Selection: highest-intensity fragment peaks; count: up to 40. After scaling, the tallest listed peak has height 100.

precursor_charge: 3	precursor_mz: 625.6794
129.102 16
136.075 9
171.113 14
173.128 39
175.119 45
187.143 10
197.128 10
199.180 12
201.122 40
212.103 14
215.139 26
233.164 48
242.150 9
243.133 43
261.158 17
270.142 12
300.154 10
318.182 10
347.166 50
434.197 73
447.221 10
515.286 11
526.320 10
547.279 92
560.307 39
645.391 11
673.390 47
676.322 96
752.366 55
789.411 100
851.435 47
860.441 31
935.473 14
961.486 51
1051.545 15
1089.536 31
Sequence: IFGLELIQTALEISGDR [firm, 99%]
Chemical formula: C84H139N21O27
Precursor mass error: +0.8 ppm
Intensity explained: 80%
Cleavages seen: 13 of 16
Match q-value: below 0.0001
Taxon: Saccharomyces cerevisiae
Measured neutral mass: 1874.016 Da
Interpreted peaks: int GL at 171.113 | int IS-CO at 173.128 | y1 at 175.119 | int IS at 201.122 | int LE-CO at 215.139 | a2 at 233.164 | int IQ at 242.150 | int LE at 243.133 | b2 at 261.158 | int GLE at 300.154 | b3 at 318.182 | y3 at 347.166 | y4 at 434.197 | int FGLE at 447.221 | y5 at 547.279 | b5 at 560.307 | a6 at 645.391 | b6 at 673.390 | y6 at 676.322 | y7 at 789.411 | y8 at 860.441 | y9 at 961.486 | y10 at 1089.536

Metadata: Species: Saccharomyces cerevisiae. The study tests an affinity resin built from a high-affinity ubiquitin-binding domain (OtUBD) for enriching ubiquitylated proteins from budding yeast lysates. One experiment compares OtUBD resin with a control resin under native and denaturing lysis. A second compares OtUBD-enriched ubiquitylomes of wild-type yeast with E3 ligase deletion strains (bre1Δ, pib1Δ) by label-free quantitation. Yeast grown in YPD to mid-log phase and lysed by cryogrinding with NEM. Lysate was native or urea-denatured, then pulled down with OtUBD or control resin and eluted with glycine pH 2.5. Proteins were MMTS-alkylated, trypsin-digested and analysed by LC-MS/MS on a Q Exactive. Protease for the digest: trypsin. Instrument = Q Exactive.